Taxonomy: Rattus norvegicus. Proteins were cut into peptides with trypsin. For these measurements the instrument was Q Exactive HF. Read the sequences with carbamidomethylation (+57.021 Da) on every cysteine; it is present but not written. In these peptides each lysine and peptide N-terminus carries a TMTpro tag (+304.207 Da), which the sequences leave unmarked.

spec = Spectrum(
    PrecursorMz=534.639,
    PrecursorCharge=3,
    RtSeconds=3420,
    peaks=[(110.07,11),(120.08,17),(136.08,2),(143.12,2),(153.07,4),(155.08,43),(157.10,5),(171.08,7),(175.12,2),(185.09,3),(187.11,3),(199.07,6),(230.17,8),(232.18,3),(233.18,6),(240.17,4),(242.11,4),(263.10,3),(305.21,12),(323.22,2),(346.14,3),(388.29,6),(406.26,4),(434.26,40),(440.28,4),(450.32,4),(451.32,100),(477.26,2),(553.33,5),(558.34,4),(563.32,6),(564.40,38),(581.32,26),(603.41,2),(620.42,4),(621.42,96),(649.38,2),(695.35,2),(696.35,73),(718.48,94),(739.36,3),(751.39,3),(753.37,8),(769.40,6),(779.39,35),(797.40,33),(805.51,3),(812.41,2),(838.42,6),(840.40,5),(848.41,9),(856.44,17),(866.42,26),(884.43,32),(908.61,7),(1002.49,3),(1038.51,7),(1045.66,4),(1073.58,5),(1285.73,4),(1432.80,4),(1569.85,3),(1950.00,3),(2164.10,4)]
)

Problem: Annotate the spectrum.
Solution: 451.32: y1+ +K, 564.40: y2+ +L, 621.42: y3+ +G, 718.48: y4+ +P, 805.51: y5+ +S, 434.26: b1+ +E, 581.32: b2+ +F, 696.35: b3+ +D, 797.40: b4+ +T, 884.43: b5+ +S, 1038.51: b7+ +PG, 603.41: y3-H2O+, 563.32: b2-H2O+, 779.39: b4-H2O+, 866.42: b5-H2O+, 406.26: a1+, 553.33: a2+, 769.40: a4+, 856.44: a5+, 155.08: int(PG), 157.10: int(SP-CO), 185.09: int(SP), 242.11: int(SPG), 263.10: int(FD), 120.08: imm(F), 305.21: whole tag

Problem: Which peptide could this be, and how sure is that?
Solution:
1. EFDTSPGLK, firm, 99%

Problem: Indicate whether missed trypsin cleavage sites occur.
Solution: No missed sites.